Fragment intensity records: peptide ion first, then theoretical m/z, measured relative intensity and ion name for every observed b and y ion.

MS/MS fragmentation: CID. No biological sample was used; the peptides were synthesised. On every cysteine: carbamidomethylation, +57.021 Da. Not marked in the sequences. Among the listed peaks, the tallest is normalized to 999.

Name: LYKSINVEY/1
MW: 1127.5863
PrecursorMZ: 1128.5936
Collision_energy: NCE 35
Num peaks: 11
405.250 30 b3
492.282 90 b4
524.235 50 y4
605.366 190 b5
637.319 20 y5
719.409 150 b6
724.351 30 y6
818.477 999 b7
852.446 310 y7
947.520 689 b8
1015.509 30 y8

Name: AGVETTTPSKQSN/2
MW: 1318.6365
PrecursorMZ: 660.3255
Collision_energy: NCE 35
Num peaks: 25
220.093 143 y2
228.134 54 b3
330.669 143 y6++
348.151 125 y3
357.177 161 b4
458.225 196 b5
476.246 232 y4
486.753 36 b10++
546.762 143 y10++
550.783 143 b11++
559.272 232 b6
563.278 214 y5
594.299 928 b12++
596.296 107 y11++
624.807 963 y12++
660.320 125 b7
757.373 18 b8
761.379 999 y7
844.405 125 b9
862.427 571 y8
963.474 500 y9
972.500 339 b10
1092.517 161 y10
1100.558 714 b11
1187.590 375 b12

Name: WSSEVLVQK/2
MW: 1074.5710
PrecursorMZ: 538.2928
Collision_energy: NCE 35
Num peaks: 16
274.119 270 b2
275.171 189 y2
361.151 54 b3
374.240 216 y3
401.737 81 y7++
445.253 81 y8++
487.324 459 y4
490.193 189 b4
586.392 513 y5
589.262 81 b5
702.346 81 b6
715.435 189 y6
801.414 108 b7
802.467 999 y7
889.499 270 y8
929.473 81 b8

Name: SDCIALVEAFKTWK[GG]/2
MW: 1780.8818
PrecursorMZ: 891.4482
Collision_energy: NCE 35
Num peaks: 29
261.156 100 y1
363.097 70 b3
447.235 210 y2
476.181 50 b4
512.267 20 y7++
547.218 140 b5
548.283 270 y3
561.801 10 y8++
618.343 10 y9++
660.302 260 b6
668.334 40 b12++
676.378 480 y4
710.403 20 y11++
759.371 270 b7
761.374 40 b13++
790.419 70 y12++
823.446 519 y5
847.932 10 y13++
894.483 30 y6
959.450 160 b9
1023.526 999 y7
1106.519 230 b10
1122.594 609 y8
1234.614 40 b11
1235.678 300 y9
1306.715 210 y10
1335.661 140 b12
1419.799 20 y11
1521.741 190 b13

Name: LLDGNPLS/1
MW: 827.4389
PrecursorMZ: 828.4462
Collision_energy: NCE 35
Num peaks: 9
316.187 386 y3
342.202 53 b3
430.230 70 y4
487.251 35 y5
513.267 999 b5
602.278 175 y6
610.320 280 b6
715.362 53 y7
723.404 999 b7

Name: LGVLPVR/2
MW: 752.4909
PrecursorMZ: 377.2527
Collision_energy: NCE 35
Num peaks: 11
171.113 200 b2
175.119 30 y1
242.666 30 y4++
270.181 619 b3
292.200 190 y5++
371.240 999 y3
383.265 60 b4
484.324 829 y4
579.386 20 b6
583.393 420 y5
640.414 260 y6

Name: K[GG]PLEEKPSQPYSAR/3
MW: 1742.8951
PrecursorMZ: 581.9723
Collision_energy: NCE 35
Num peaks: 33
175.119 20 y1
227.145 20 b3++
246.156 30 y2
248.629 10 y4++
297.156 80 y5++
333.188 60 y3
340.198 170 b2
361.185 20 y6++
404.701 50 y7++
420.235 20 b6++
453.282 569 b3
468.761 120 b7++
496.251 110 y4
512.277 50 b8++
517.275 100 y9++
576.306 350 b9++
593.304 999 y5
624.833 10 b10++
646.318 220 y11++
702.859 559 y12++
706.364 20 b11++
711.367 180 b5
721.363 120 y6
749.880 50 b12++
751.386 799 y13++
785.399 50 b13++
808.395 110 y7
839.462 180 b6
905.448 300 y8
936.515 10 b7
1023.547 20 b8
1033.542 10 y9
1151.605 30 b9

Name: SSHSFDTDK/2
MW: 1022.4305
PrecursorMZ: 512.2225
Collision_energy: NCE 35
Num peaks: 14
262.140 10 y2
312.130 50 b3
363.187 200 y3
399.162 50 b4
425.190 999 y7++
468.707 90 y8++
478.214 20 y4
546.231 10 b5
625.283 100 y5
661.258 170 b6
712.315 320 y6
762.305 10 b7
849.374 60 y7
877.332 80 b8